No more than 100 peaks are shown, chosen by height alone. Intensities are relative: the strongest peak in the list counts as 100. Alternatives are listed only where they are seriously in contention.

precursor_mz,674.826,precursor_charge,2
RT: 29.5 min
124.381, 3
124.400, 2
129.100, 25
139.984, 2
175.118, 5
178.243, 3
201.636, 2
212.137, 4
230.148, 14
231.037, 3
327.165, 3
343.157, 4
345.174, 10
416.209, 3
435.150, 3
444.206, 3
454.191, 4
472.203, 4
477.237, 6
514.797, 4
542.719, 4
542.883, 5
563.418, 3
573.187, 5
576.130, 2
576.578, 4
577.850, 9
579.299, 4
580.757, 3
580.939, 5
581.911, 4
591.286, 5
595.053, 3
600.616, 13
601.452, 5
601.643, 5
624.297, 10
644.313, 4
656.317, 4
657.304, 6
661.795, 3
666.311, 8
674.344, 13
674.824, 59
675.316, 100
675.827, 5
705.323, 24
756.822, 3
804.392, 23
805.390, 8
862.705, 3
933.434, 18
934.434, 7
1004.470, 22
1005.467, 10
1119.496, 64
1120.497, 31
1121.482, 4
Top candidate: TKDAEVNNGSSAR
Confidence in the match: firm
Chemical formula: C52H89N19O23; Share of listed intensity explained: 56%; Backbone bonds with an ion: 9 of 12; Order taken from the database: G9-A12
Ions assigned: y11 1119.50, parent++ 674.82, y11 isotope 1120.50, y7 705.32, y8 804.39, y10 1004.47, y9 933.43, b2 230.15, y10 isotope 1005.47, y12++ 624.30, b3 345.17, parent-NH3++ 666.31, y8 isotope 805.39, y9 isotope 934.43, y5 477.24, y6 591.29, y1 175.12, internal-EVN 343.16, b2-H2O 212.14, b6 644.31, internal-KDAE 444.21, b3-H2O 327.17, b4 416.21

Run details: Experimental condition: organism: Saccharomyces cerevisiae. Peptides were produced with trypsin as the protease. How were the ions fragmented? By HCD.